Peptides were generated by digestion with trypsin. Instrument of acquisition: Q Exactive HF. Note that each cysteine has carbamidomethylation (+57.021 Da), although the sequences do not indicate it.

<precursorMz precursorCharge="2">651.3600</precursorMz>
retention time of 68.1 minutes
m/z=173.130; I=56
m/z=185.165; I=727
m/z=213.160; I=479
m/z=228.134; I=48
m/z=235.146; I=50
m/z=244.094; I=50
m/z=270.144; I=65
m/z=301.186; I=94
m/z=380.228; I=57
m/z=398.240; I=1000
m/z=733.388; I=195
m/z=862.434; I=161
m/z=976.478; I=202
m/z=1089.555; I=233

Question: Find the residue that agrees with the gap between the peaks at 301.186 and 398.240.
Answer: The observed gap, 97.054, agrees with the residue mass of proline (P), 97.053.

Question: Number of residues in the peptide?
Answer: 12 residues.

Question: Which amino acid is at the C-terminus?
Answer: Lysine, K.

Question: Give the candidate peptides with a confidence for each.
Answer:
1. LVINEFSTPPGK - 99%

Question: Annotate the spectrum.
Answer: 398.240 = y4 | 185.165 = a2 | 213.160 = b2 | 1089.555 = y10 | 976.478 = y9 | 733.388 = y7 | 862.434 = y8 | 301.186 = y3 | 380.228 = y4-H2O | 244.094 = internal NE | 228.134 = internal IN

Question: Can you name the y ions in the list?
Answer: y3, y4, y7, y8, y9 and y10.

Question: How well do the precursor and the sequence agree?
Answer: Theoretical m/z = 651.3586, thus error = +2.1 ppm.

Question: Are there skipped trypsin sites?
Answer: None present.

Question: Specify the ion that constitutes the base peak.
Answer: The ion y4 gives the peak at m/z 398.240; it corresponds to the last 4 residues (PPGK), charge 1+.